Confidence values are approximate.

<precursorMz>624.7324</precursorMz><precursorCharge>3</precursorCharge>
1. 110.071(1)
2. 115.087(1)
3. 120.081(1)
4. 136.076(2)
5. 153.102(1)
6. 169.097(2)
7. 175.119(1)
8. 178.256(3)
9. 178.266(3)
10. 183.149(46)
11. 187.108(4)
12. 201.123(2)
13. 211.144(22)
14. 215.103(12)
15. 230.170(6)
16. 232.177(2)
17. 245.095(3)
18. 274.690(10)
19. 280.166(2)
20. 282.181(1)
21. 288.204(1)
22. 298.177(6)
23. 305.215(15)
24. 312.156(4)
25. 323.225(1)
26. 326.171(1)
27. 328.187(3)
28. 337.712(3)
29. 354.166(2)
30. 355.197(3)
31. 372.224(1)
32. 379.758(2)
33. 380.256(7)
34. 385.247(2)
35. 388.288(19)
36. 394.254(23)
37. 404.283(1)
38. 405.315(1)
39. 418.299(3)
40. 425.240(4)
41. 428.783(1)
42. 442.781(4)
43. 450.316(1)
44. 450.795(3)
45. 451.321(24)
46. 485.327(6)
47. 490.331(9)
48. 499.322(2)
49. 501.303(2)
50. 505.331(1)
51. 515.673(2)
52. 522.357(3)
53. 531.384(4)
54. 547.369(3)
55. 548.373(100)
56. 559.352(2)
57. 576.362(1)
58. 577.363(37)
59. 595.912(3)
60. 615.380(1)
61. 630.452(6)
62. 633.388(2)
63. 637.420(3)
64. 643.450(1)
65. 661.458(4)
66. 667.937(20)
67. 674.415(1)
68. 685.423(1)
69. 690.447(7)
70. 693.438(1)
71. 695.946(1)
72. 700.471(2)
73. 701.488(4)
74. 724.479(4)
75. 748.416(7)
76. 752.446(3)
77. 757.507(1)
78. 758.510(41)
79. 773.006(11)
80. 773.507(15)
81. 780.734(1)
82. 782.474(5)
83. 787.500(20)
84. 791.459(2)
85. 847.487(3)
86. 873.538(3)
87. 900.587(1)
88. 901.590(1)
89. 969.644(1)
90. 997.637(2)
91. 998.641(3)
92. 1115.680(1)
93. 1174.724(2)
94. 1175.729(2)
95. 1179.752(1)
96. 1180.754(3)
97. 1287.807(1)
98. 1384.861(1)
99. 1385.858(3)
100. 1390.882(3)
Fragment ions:
187.108	a2
215.103	b2
274.690	y2²⁺
280.166	internal PIS-H2O
298.177	internal PIS
305.215	cleaved tag
326.171	internal DIP
328.187	b3
355.197	internal PISG
379.758	y4²⁺
425.240	b4
451.321	y1
515.673	y9³⁺
548.373	y2
559.352	internal SGK[+304.2071]-H2O
577.363	internal SGK[+304.2071]
595.912	y5²⁺
643.450	y3-H2O
661.458	y3
667.937	y7²⁺
674.415	internal SGK[+304.2071]P
690.447	internal ISGK[+304.2071]
700.471	internal GK[+304.2071]PL
724.479	y8²⁺
758.510	y4
773.006	y9²⁺
773.507	y9²⁺ iso1
787.500	internal PISGK[+304.2071]
Plausible peptides:
* VDIPISGK[+304.2071]PLPK[+304.2071], probability 0.99
PTMs: a TMTpro tag on K8 and a TMTpro tag on K12 | Molecular formula: C75[13C]14H152N16[15N]4O22 | Calculated monoisotopic mass: 1871.1741 Da | Precursor mass error: +0.7 ppm | Cleavages seen: 9 of 11 | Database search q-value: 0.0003 | Organism: Mus musculus

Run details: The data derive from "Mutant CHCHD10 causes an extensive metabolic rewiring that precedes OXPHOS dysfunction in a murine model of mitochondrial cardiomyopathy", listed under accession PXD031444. Origin (species): Mus musculus. Sample details: material: heart. For digestion, trypsin was used. Acquired on Orbitrap Fusion Lumos with HCD.